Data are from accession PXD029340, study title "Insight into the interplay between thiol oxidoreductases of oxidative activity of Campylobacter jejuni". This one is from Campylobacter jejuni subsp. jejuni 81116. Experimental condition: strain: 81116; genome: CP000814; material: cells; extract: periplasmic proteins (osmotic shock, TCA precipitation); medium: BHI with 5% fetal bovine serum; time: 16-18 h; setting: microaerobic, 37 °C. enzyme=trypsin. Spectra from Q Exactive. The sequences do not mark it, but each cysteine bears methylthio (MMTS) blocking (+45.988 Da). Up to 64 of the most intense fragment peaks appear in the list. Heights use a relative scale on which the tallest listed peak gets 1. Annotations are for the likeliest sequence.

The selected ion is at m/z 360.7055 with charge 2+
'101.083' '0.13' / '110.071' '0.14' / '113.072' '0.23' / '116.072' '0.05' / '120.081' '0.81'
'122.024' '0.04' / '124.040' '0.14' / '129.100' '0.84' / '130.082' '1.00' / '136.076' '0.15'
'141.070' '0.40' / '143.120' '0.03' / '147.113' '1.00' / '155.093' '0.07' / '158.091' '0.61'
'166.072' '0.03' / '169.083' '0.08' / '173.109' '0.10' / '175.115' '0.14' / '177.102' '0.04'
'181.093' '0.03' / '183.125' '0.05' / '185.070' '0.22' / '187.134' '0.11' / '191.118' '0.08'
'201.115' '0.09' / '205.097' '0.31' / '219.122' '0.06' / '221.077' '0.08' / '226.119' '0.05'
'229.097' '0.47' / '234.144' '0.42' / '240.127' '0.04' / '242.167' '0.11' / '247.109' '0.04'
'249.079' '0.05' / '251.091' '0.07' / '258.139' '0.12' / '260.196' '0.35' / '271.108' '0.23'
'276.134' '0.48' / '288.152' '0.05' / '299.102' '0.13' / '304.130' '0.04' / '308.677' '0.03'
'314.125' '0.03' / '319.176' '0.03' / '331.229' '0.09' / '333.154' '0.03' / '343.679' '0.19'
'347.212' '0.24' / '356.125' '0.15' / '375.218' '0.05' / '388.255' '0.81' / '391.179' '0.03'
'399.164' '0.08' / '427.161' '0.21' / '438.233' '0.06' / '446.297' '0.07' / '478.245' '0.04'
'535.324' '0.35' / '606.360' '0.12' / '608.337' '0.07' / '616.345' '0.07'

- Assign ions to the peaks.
  147.11 = y1, 388.26 = y4, 120.08 = F immonium, 158.09 = a2, 276.13 = internal AFG, 260.20 = y2, 535.32 = y5, 606.36 = y6, 331.23 = y3, 333.15 = b3

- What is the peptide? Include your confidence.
  1) NAFGAIK (very high)

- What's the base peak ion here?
  The signal at m/z 147.113 corresponds to y1, namely the last residue (K), charge 1+.

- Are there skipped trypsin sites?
  No missed cleavages.

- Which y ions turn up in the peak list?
  y1, y2, y3, y4, y5 and y6.

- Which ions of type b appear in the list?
  b3.